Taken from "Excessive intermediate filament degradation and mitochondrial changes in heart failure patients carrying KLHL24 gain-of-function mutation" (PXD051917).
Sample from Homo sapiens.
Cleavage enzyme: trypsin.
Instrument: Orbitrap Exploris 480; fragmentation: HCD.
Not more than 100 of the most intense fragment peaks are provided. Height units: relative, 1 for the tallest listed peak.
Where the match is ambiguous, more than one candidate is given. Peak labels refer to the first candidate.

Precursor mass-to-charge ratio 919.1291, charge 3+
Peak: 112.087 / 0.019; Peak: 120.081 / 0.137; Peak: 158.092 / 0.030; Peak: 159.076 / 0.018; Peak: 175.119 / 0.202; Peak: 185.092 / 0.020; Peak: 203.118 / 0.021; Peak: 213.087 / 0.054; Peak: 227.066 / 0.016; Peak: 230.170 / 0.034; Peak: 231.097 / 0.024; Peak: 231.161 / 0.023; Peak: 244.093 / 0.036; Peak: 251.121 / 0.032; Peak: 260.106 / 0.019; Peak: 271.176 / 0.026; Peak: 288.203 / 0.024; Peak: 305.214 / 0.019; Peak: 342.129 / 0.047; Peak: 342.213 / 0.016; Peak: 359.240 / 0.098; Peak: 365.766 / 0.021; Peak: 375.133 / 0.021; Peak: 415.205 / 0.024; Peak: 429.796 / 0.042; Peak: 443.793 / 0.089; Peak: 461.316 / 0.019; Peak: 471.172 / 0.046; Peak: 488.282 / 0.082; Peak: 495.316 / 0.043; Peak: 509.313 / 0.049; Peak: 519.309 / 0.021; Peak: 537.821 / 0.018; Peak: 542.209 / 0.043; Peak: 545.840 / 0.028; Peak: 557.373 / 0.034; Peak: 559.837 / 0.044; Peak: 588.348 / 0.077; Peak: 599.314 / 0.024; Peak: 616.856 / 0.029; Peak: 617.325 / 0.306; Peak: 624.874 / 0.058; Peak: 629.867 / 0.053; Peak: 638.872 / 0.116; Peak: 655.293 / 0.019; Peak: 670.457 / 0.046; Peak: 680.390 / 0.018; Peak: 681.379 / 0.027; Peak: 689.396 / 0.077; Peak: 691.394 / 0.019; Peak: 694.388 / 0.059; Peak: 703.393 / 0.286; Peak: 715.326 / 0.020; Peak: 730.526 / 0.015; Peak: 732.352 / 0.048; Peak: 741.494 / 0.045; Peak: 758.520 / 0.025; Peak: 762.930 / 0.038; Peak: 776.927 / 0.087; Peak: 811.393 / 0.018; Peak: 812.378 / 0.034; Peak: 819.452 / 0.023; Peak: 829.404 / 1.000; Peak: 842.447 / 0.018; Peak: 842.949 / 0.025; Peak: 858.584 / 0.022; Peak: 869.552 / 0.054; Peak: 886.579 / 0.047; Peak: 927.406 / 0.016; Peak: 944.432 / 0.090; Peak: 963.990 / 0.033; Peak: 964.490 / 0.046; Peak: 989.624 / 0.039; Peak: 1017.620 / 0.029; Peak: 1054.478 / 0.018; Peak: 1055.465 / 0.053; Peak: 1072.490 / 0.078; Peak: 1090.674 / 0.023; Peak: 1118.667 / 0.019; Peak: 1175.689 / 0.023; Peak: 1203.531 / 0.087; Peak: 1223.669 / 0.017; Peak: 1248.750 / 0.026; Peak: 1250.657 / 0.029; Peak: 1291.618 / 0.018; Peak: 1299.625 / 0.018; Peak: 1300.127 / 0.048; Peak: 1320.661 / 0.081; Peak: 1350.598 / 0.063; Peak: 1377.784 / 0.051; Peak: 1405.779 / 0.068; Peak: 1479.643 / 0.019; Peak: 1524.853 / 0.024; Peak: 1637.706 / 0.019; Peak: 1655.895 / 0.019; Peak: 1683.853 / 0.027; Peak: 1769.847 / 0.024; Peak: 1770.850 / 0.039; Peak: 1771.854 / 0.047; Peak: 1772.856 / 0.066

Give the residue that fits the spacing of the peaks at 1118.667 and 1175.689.
That is a gap of 57.022, so it matches glycine (G) (residue mass 57.021).

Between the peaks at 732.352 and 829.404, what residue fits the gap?
A residue mass of 97.053, that of proline (P), matches the observed gap of 97.052.

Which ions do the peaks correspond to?
ion	m/z
y1	175.119
y2	288.203
y3	359.240
y4	488.282
y5	617.325
y6	732.352
y7	829.404
y7²⁺	415.205
y8	944.432
y9	1072.490
y10	1203.531
y11	1350.598
y12	1479.643
y14	1637.706
b1	461.316
b1²⁺	231.161
b4	758.520
b5	886.579
b5²⁺	443.793
b6	1017.620
b6²⁺	509.313
b7	1118.667
b7²⁺	559.837
b8	1175.689
b8²⁺	588.348
b9²⁺	638.872
b10	1405.779
b10²⁺	703.393
b11²⁺	776.927
b12²⁺	842.447
b14²⁺	963.990
y1-NH3	158.092
y2-NH3	271.176
y3-NH3	342.213
y5-H2O	599.314
y6-NH3	715.326
y7-H2O	811.393
y7-NH3	812.378
y8-NH3	927.406
y9-H2O	1054.478
y9-NH3	1055.465
b2-NH3	557.373
b3-NH3	670.457
b4-NH3	741.494
b5-NH3	869.552
b9-H2O²⁺	629.867
b10-H2O²⁺	694.388
a4	730.526
a5	858.584
a6	989.624
a7	1090.674
a10	1377.784
int. TG	159.076
int. DP-CO	185.092
int. DP	213.087
int. TE	231.097
int. QD	244.093
int. QM	260.106
int. PDE	342.129
int. MQD	375.133
int. PDEE	471.172
int. PDEEA	542.209
int. PDEEAL	655.293
immonium R-NH3	112.087
immonium F	120.081
intact tag	305.214
b12²⁺ M+1	842.949
b14²⁺ M+1	964.490

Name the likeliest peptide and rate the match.
[+304.2071]-RILAQMTGTEFMQDPDEEALR, 99%

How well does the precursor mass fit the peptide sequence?
Theoretical m/z = 919.1287, thus error = +0.5 ppm.

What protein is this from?
LIM domain-binding protein 3 (LDB3, O75112), residues 276 to 296.